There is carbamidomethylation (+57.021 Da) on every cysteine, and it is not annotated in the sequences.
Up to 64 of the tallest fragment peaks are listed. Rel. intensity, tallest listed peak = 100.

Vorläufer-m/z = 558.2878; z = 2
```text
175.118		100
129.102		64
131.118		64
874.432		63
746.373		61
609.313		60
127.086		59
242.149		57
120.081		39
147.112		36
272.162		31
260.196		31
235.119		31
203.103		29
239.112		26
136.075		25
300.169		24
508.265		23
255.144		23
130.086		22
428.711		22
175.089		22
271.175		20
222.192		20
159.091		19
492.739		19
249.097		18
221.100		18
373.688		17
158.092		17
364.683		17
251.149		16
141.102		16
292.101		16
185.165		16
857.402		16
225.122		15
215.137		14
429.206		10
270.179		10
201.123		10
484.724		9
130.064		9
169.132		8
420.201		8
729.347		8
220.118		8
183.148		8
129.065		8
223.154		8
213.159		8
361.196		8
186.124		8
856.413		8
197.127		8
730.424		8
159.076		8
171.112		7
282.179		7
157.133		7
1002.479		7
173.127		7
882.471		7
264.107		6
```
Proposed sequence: LQQHTFWR
Estimated probability: 99%
Modified residues: none; Intensity explained: 45%; Bonds covered: 7 of 7; Observed mass: 1114.561 Da; Order taken from the database: none
Assigned peaks:
- 120.081: F immonium
- 158.092: y(1)-NH3
- 159.091: W immonium
- 175.118: y(1)
- 221.100: internal HT-H2O
- 225.122: b(2)-NH3
- 239.112: internal HT
- 242.149: b(2)
- 361.196: y(2)
- 364.683: y(5)-H2O(2+)
- 373.688: y(5)(2+)
- 428.711: y(6)-H2O(2+)
- 429.206: y(6)-NH3(2+)
- 492.739: y(7)-H2O(2+)
- 508.265: y(3)
- 609.313: y(4)
- 729.347: y(5)-NH3
- 746.373: y(5)
- 856.413: y(6)-H2O
- 857.402: y(6)-NH3
- 874.432: y(6)
- 1002.479: y(7)

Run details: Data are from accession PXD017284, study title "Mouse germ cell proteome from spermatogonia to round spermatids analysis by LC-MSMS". In terms of species, the sample is from Mus musculus. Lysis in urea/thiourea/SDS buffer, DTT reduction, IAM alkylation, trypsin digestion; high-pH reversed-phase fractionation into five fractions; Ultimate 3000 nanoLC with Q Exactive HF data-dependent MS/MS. Sample conditions: material: male germ cells; fraction: fraction 5. enzyme=trypsin. The instrument in this experiment was Q Exactive HF; ions were fragmented by HCD.